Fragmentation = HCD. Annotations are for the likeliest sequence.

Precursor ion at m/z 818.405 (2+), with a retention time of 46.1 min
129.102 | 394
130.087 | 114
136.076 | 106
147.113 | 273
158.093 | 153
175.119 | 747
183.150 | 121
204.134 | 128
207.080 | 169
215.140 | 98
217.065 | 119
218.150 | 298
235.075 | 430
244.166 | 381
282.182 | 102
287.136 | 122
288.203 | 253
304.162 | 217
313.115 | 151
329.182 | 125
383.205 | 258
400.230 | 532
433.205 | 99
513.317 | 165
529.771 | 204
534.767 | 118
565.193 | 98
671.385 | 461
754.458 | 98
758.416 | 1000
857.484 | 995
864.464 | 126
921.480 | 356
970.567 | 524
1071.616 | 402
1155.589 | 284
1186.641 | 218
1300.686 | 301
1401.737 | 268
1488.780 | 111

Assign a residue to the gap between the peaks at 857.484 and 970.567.
Observed 113.083, residue mass 113.084, matched to leucine or isoleucine (L/I).

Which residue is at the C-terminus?
R = arginine.

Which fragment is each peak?
175.119: y1 +R; 400.230: y3 +PQ; 513.317: y4 +L; 671.385: y6 +GT; 758.416: y7 +S; 857.484: y8 +V; 970.567: y9 +I; 1071.616: y10 +T; 1186.641: y11 +D; 1300.686: y12 +N; 1401.737: y13 +T; 1488.780: y14 +S; 235.075: b2 +M(+15.99)S; 565.193: b5 +TND; 158.093: y1-NH3; 383.205: y3-NH3; 217.065: b2-H2O; 207.080: a2; 215.140: int. TI

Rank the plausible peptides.
M(+15.99)STNDTIVSGTLPQR
Probability: 99%

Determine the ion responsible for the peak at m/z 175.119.
m/z 175.119: y1, the last residue (R), charge 1+.